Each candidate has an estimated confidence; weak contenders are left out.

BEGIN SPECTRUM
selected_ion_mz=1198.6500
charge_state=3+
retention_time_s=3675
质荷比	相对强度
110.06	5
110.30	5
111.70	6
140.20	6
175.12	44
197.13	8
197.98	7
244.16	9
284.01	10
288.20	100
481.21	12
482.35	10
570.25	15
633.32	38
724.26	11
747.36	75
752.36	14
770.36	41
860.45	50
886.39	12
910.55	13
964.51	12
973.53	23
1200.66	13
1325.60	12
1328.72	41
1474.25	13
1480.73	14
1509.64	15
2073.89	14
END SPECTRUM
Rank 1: DAATGTASIIVNNEGQNIIVIVAGANLLLNTEDLR via the M+1 peak - 55%
Precursor neutral mass: 3592.928 Da (M+1 peak)
Fragment matches:
ion	m/z
y1	175.12
y2	288.20
b7-H2O	570.25
y5	633.32
y6	747.36
b9-H2O	770.36
y7	860.45
y8	973.53
y10	1200.66
y12	1328.72

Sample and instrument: The sample is from Homo sapiens. The proteins had been digested by trypsin. Fragmentation was done with HCD.